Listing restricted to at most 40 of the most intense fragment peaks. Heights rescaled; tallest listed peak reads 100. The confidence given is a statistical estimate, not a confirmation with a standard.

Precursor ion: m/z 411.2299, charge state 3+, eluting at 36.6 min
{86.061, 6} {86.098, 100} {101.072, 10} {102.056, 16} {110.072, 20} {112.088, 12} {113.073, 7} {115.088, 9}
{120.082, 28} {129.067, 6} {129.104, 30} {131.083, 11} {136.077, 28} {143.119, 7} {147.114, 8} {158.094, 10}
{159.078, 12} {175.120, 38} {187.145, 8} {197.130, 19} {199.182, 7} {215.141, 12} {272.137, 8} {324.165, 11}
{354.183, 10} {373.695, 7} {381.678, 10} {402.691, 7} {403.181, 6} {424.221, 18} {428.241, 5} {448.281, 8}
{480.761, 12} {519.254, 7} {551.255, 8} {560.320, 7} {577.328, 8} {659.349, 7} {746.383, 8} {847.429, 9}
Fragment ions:
86.10 → L/I immonium
175.12 → y1
197.13 → TL-H2O internal
424.22 → y7++
102.06 → E immonium
159.08 → b2
480.76 → y8++
215.14 → TL internal
112.09 → R-NH3 immonium
131.08 → a2
158.09 → y1-NH3
101.07 → Q immonium
847.43 → y7
746.38 → y6
187.15 → TL-CO internal
373.70 → y6++
560.32 → y4
Possible peptides: {"GTLLTGEEKQR": "almost certain, 99%"}
Modified residues: none | Calculated mass: 1230.6568 Da | Precursor error: +9.0 ppm | Explained intensity: 55% | Backbone bonds with an ion: 6 of 10 | Precursor neutral mass: 1230.668 Da | Specificity: one end was not made by the enzyme

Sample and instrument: In terms of species, the sample is from Mus musculus. The sample: strain: AML12; material: extracellular vesicles from hepatocyte conditioned medium; genotype: wild type; medium: serum-free medium; time: 48 h conditioning; extract: ultracentrifugation EV pellet. Peptides were produced with trypsin as the protease. Data were collected on Q Exactive.